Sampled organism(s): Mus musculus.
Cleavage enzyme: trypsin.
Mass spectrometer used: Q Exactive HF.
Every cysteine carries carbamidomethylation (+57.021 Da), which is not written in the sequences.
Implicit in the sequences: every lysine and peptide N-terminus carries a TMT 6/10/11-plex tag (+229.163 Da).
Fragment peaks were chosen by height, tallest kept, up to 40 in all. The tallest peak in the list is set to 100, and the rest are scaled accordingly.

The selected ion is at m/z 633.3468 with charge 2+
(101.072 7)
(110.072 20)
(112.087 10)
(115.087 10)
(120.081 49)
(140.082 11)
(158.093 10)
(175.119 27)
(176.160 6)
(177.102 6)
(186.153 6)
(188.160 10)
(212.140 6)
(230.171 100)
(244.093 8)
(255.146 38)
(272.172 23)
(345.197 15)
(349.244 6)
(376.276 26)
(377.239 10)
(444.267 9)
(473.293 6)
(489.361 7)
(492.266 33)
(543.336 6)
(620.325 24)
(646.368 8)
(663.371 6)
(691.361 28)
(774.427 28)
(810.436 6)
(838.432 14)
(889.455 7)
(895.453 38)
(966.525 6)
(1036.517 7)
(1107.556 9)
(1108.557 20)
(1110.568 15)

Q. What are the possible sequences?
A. FDQAFGVPR
Estimated confidence: 99%

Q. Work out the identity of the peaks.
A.
230.171 → whole tag
120.081 → Imm-F
255.146 → y2-NH3
895.453 → b6
492.266 → b2
774.427 → y7
691.361 → b4
175.119 → y1
620.325 → b3
272.172 → y2
838.432 → b5
377.239 → b1
112.087 → Imm-R-NH3
158.093 → y1-NH3
646.368 → y6
244.093 → internal-DQ
889.455 → y8
101.072 → Imm-Q
663.371 → a4
349.244 → a1
810.436 → a5

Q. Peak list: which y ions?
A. y1, y2, y6, y7 and y8.

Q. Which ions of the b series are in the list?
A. b1, b2, b3, b4, b5 and b6.

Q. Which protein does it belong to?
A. Heat shock protein beta-1 (Hspb1, P14602), residues 30 to 38.

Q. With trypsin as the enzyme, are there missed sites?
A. Count: 0.